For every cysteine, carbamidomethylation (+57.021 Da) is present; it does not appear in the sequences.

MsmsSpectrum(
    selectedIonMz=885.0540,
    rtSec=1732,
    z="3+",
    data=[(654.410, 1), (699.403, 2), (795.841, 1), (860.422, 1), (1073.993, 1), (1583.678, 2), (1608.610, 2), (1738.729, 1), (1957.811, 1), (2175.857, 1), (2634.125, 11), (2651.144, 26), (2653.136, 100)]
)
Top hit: FGGKDTDGDGIYDKDDACPDVAGLK and an aluminium ion in place of three protons (+23.958 Da), position not fixed by the fragments
Chance of being right: 0.40
Neutral mass: 2652.140 Da
Fragment ions:
699.40 y7+
795.84 y14++
1608.61 b15+
2653.14 precursor+

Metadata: The sample originates from Flavobacterium johnsoniae. For digestion, trypsin was used. Source instrument: timsTOF Pro.